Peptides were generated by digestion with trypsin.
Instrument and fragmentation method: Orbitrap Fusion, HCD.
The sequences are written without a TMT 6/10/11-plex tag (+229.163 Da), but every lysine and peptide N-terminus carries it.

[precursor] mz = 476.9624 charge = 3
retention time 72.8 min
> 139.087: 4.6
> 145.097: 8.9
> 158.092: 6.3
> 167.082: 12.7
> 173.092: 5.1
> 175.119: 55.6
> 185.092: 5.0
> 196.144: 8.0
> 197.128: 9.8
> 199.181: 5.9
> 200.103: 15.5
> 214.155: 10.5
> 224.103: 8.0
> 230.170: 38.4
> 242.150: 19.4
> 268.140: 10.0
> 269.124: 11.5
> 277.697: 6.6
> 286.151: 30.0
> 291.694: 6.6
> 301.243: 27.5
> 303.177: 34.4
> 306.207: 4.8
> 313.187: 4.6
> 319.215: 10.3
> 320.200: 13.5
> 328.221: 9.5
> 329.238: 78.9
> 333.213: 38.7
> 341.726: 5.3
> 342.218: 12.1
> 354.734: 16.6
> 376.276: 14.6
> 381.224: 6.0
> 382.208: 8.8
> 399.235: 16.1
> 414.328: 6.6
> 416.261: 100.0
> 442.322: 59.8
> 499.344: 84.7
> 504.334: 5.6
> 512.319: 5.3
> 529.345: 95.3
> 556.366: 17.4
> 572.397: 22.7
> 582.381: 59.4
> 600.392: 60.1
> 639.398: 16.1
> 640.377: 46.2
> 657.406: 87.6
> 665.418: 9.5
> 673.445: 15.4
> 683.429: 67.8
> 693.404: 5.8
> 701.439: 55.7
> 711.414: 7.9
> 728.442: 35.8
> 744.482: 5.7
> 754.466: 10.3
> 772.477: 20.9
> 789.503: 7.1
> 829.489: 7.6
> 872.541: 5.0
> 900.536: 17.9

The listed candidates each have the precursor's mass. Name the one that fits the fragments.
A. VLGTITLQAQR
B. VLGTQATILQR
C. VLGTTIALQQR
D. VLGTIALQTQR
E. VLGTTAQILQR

Select E (VLGTTAQILQR).

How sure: confident, 99%
Matched peaks: 145.10 int. TA-CO | 158.09 y1-NH3 | 173.09 int. TA | 175.12 y1 | 200.10 int. AQ | 214.16 int. QI-CO | 230.17 cleaved tag | 242.15 int. QI | 286.15 y2-NH3 | 301.24 a1 | 303.18 y2 | 313.19 int. AQI | 329.24 b1 | 399.24 y3-NH3 | 414.33 a2 | 416.26 y3 | 442.32 b2 | 499.34 b3 | 512.32 y4-NH3 | 529.35 y4 | 572.40 a4 | 582.38 b4-H2O | 600.39 b4 | 640.38 y5-NH3 | 657.41 y5 | 673.45 a5 | 683.43 b5-H2O | 701.44 b5 | 711.41 y6-NH3 | 728.44 y6 | 744.48 a6 | 754.47 b6-H2O | 772.48 b6 | 829.49 y7 | 872.54 a7 | 900.54 b7